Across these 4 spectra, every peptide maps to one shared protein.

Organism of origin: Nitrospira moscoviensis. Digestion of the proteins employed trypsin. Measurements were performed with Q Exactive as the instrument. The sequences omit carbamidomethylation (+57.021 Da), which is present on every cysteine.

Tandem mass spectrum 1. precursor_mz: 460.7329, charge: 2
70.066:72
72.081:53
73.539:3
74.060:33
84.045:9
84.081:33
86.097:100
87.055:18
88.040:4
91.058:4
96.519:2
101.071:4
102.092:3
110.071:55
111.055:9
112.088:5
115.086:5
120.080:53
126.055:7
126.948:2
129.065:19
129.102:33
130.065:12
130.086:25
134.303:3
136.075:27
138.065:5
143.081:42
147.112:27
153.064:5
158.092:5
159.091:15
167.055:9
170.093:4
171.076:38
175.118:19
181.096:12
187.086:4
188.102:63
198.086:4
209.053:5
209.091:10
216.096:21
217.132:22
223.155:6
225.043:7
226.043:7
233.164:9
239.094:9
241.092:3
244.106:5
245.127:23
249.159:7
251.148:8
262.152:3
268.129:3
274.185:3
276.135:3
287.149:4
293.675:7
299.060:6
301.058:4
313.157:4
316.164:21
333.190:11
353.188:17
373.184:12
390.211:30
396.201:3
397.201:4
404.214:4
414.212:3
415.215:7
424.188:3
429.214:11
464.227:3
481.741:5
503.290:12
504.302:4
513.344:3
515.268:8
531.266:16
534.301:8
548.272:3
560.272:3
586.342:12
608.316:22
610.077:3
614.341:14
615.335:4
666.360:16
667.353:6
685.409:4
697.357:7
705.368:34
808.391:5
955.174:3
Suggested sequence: NTPFAGWK
Confidence: secure
Assigned peaks: {"70.07": "imm P", "74.06": "imm T", "84.08": "imm K-NH3", "87.06": "a1", "120.08": "imm F", "129.10": "y1-H2O", "130.09": "y1-NH3", "147.11": "y1", "159.09": "imm W", "188.10": "a2", "198.09": "b2-H2O", "216.10": "b2", "276.14": "FAG internal", "316.16": "y2-NH3", "333.19": "y2", "353.19": "y6^2", "373.18": "y3-NH3", "390.21": "y3", "608.32": "y5", "705.37": "y6"}

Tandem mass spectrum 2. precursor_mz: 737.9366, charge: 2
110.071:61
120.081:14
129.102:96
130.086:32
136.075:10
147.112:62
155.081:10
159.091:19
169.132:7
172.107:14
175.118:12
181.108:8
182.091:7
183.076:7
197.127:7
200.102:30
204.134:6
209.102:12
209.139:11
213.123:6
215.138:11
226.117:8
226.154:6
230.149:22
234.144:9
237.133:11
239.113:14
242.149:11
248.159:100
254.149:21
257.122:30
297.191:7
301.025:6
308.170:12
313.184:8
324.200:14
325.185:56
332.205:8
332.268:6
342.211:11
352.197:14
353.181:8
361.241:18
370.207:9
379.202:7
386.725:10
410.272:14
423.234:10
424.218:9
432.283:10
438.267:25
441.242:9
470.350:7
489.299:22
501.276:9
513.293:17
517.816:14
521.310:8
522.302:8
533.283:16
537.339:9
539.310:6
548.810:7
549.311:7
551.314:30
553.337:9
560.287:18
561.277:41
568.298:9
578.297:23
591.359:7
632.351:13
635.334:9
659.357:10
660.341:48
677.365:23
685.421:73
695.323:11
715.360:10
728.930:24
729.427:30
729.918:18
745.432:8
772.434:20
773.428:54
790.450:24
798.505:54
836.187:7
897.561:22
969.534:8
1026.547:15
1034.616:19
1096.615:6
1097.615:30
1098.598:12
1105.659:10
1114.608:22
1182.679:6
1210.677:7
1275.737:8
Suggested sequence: QAGLAHVLPVGAITK
Confidence: secure
Assigned peaks: {"110.07": "imm H", "129.10": "y1-H2O", "130.09": "y1-NH3", "147.11": "y1", "169.13": "PV-CO internal", "172.11": "a2", "181.11": "AH-CO internal", "182.09": "b2-H2O", "183.08": "b2-NH3", "197.13": "PV internal", "200.10": "b2", "209.10": "AH internal", "209.14": "HV-CO internal", "215.14": "IT internal", "230.15": "y2-H2O", "237.13": "HV internal", "239.11": "b3-H2O", "242.15": "AGL internal", "248.16": "y2", "254.15": "PVG internal", "257.12": "b3", "308.17": "AHV internal", "313.18": "AGLA internal", "325.19": "PVGA internal", "342.21": "a4", "352.20": "b4-H2O", "353.18": "b4-NH3", "361.24": "y3", "370.21": "b4", "379.20": "GLAH internal", "386.73": "b8-H2O^2", "423.23": "b5-H2O", "424.22": "b5-NH3", "432.28": "y4", "438.27": "PVGAI internal", "441.24": "b5", "489.30": "y5", "513.29": "b11-H2O^2", "517.82": "y10^2", "522.30": "b11^2", "539.31": "PVGAIT internal", "548.81": "b12-H2O^2", "549.31": "b12-NH3^2", "553.34": "y11^2", "560.29": "b6-H2O", "561.28": "b6-NH3", "578.30": "b6", "659.36": "b7-H2O", "660.34": "b7-NH3", "677.37": "b7", "685.42": "y7", "728.93": "precursor-H2O^2", "729.43": "precursor-NH3^2", "772.43": "b8-H2O", "773.43": "b8-NH3", "790.45": "b8", "798.51": "y8", "897.56": "y9", "969.53": "b10-NH3", "1026.55": "b11-NH3", "1034.62": "y10", "1096.62": "b12-H2O", "1097.62": "b12-NH3", "1105.66": "y11", "1114.61": "b12", "1210.68": "b13-NH3"}

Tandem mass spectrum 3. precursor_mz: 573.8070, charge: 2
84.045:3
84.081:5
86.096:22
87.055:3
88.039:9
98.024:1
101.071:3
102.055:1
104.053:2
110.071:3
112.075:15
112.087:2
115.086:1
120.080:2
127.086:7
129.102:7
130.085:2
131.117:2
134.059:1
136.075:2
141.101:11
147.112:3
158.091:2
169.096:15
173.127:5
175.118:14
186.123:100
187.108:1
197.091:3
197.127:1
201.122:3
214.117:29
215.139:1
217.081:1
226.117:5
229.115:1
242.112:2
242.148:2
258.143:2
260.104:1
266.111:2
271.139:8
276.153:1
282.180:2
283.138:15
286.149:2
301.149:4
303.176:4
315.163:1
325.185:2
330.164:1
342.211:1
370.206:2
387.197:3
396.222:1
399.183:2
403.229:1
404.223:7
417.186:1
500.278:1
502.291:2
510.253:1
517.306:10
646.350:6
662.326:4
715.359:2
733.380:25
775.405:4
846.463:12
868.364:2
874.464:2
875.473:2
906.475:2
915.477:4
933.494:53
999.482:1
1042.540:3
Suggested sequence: NVSLSELTGAR
Confidence: secure
Assigned peaks: {"84.05": "imm E-H2O", "86.10": "imm L/I", "87.06": "a1", "102.06": "imm E", "112.09": "imm R-NH3", "158.09": "y1-NH3", "169.10": "VS-H2O internal", "173.13": "SL-CO internal", "175.12": "y1", "186.12": "a2", "187.11": "VS internal", "197.09": "b2-NH3", "197.13": "LT-H2O internal", "201.12": "SL internal", "214.12": "b2", "215.14": "LT internal", "217.08": "SE internal", "283.14": "b3-H2O", "286.15": "y3-NH3", "301.15": "b3", "303.18": "y3", "315.16": "y6-NH3^2", "330.16": "LSE internal", "387.20": "y4-NH3", "396.22": "b4-H2O", "404.22": "y4", "500.28": "y5-NH3", "517.31": "y5", "646.35": "y6", "733.38": "y7", "846.46": "y8", "915.48": "y9-H2O", "933.49": "y9"}

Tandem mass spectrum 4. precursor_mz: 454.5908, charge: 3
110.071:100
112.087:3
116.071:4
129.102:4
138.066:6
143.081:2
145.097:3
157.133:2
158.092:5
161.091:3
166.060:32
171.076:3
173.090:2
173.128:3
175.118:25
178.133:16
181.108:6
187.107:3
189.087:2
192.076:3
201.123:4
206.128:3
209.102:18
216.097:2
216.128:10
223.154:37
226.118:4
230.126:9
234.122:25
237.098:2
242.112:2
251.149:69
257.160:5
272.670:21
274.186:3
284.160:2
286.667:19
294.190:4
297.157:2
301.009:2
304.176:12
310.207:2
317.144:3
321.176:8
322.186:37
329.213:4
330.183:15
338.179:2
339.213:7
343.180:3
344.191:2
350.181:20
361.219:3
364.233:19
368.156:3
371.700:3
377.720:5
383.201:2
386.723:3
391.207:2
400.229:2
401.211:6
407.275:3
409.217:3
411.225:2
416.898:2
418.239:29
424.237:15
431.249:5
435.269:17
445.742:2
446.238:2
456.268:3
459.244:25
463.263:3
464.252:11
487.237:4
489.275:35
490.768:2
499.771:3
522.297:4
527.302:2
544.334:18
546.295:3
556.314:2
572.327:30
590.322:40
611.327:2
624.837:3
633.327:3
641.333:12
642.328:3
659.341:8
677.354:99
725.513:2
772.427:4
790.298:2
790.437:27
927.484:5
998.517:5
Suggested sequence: LHLAHISTAGSVR
Confidence: secure
Assigned peaks: {"110.07": "imm H", "112.09": "imm R-NH3", "145.10": "TA-CO internal", "158.09": "y1-NH3", "161.09": "ST-CO internal", "171.08": "ST-H2O internal", "173.09": "TA internal", "173.13": "IS-CO internal", "175.12": "y1", "181.11": "AH-CO internal", "187.11": "SV internal", "189.09": "ST internal", "201.12": "IS internal", "209.10": "AH internal", "216.10": "AGS internal", "223.15": "a2", "251.15": "b2", "257.16": "y2-NH3", "274.19": "y2", "286.67": "b5^2", "317.14": "STAG internal", "322.19": "HLA internal", "338.18": "HIS internal", "344.19": "y3-NH3", "361.22": "y3", "364.23": "b3", "377.72": "b7-H2O^2", "386.72": "b7^2", "400.23": "y4-H2O", "401.21": "y4-NH3", "407.28": "a4", "409.22": "AHIS internal", "416.90": "y12^3", "418.24": "y4", "435.27": "b4", "459.24": "HLAH internal", "464.25": "y9^2", "489.28": "y5", "490.77": "y10-H2O^2", "499.77": "y10^2", "544.33": "a5", "556.31": "y11^2", "572.33": "b5", "590.32": "y6", "624.84": "y12^2", "659.34": "y7-H2O", "677.35": "y7", "772.43": "y8-H2O", "790.44": "y8"}

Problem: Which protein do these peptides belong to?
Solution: Dihydroorotase (pyrC, A0A0K2GFT9).

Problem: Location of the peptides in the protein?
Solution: QAGLAHVLPVGAITK (114-128), NVSLSELTGAR (217-227), LHLAHISTAGSVR (228-240), NTPFAGWK (398-405).

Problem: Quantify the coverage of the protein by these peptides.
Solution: 11% of the protein: 47 of 428 residues.